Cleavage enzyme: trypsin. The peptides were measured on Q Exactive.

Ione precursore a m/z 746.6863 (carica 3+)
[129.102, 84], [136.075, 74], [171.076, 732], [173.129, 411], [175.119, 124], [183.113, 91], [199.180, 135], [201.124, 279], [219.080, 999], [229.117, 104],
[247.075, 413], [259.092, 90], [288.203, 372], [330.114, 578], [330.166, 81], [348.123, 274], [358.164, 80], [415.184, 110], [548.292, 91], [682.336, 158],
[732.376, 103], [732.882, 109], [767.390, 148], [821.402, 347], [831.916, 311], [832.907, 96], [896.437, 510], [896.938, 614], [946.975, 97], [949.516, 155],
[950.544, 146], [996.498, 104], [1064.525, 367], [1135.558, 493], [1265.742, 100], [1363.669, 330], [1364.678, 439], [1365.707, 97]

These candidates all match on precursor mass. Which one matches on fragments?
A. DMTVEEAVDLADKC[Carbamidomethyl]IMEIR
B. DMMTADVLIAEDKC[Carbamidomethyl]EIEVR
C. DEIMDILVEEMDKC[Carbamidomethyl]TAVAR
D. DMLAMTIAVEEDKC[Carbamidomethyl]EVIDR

Pick A, DMTVEEAVDLADKC[Carbamidomethyl]IMEIR.

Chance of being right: 99%
Annotation:
173.129	internal TV-CO
175.119	y1
183.113	internal TV-H2O
201.124	internal TV
219.080	a2
229.117	internal VE
247.075	b2
259.092	internal EE
288.203	y2
330.114	b3-H2O
330.166	internal TVE
348.123	b3
358.164	internal VEE
415.184	internal EAVD
548.292	y4
682.336	y11++
767.390	y13++
821.402	y6
831.916	y14++
896.437	y15++
896.938	y15++ M+1
996.498	y17++
1064.525	y8
1135.558	y9
1363.669	y11
1364.678	y11 M+1